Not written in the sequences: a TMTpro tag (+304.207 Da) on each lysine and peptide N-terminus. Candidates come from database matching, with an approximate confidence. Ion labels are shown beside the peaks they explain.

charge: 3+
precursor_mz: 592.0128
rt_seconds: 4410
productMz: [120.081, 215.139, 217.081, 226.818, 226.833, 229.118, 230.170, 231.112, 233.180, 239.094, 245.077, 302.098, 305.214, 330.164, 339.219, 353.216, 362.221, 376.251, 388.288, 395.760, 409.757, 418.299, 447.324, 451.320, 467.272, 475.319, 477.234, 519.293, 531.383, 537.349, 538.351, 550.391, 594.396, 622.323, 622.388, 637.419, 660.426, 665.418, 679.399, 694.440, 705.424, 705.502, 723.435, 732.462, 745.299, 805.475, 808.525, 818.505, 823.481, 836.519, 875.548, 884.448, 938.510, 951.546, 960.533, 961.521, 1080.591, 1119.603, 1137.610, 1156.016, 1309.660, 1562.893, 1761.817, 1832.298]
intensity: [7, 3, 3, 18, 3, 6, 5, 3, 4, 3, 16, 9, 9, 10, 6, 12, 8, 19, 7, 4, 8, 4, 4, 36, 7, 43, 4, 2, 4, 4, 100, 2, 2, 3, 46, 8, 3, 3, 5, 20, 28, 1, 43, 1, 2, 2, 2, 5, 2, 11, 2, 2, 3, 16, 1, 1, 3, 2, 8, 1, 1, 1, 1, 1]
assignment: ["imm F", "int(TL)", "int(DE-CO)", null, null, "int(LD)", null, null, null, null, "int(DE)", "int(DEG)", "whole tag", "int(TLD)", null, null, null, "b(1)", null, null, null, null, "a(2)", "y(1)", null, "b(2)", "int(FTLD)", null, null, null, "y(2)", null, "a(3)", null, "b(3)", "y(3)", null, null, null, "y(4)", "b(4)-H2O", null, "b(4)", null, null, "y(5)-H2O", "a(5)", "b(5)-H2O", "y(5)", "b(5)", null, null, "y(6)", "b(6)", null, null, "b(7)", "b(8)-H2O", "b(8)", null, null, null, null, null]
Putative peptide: AVFTLDEGVSK (confidence 99%)
PTMs: only the fixed ones; Molecular formula: C68[13C]14H134N14[15N]4O24; Precursor mass error: -0.2 ppm; Explained intensity: 78%; Cleavages seen: 10 of 10; Source protein: Valine--tRNA ligase (valS, Q6MQK8); Position in protein: 146-156; Measured neutral mass: 1773.017 Da; Stretches of unproven order: none

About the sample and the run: The sample was obtained from Bdellovibrio bacteriovorus HD100. The sample: strain: HD100 and K-12 MG1655; material: cell pellet; genotype: wild type; medium: Ca/HEPES buffer. The peptides come from proteins digested with trypsin. MS/MS acquired on Orbitrap Fusion Lumos.